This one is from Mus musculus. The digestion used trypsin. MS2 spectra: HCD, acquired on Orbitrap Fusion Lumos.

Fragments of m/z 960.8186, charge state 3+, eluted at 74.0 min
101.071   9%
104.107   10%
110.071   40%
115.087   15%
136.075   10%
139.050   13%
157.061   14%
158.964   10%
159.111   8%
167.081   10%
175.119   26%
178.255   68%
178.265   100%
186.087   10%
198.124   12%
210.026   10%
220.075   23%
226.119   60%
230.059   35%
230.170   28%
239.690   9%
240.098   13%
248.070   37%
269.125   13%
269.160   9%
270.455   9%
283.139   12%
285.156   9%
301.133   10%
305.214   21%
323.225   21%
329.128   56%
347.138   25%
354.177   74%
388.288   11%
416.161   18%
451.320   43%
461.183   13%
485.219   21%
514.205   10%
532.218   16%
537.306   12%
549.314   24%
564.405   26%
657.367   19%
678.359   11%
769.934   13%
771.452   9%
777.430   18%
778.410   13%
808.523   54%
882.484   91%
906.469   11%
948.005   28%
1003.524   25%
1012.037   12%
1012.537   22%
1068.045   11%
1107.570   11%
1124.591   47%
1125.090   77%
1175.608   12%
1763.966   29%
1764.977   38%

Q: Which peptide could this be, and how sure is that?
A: C[+57.0215]SVNATPQQMPQAEK[+304.2071]EVENFLR (almost certain)

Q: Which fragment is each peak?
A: 175.12 (y1 +R), 549.31 (y4 +NFL), 678.36 (y5 +E), 777.43 (y6 +V), 906.47 (y7 +E), 769.93 (y10++ +AEK[+304.2071]), 1763.97 (y12 +PQ), 882.48 (y12++), 948.01 (y13++ +M), 1012.04 (y14++ +Q), 1124.59 (y16++ +PQ), 248.07 (b2 +C[+57.0215]S), 347.14 (b3 +V), 461.18 (b4 +N), 532.22 (b5 +A), 1003.52 (y14-NH3++), 230.06 (b2-H2O), 329.13 (b3-H2O), 514.21 (b5-H2O), 220.08 (a2), 285.16 (int(VNA)), 354.18 (int(PQQ)), 485.22 (int(PQQM)), 101.07 (imm Q), 305.21 (intact tag), 1012.54 (y14++ iso1), 1125.09 (y16++ iso1), 1764.98 (y12 iso1)

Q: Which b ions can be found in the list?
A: b2, b3, b4 and b5.

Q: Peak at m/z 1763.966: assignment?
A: You are looking at y12 at m/z 1763.966, which corresponds to the last 12 residues (PQAEKEVENFLR), charge 1+.

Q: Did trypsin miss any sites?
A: Missed cleavage count: 1; located after K15.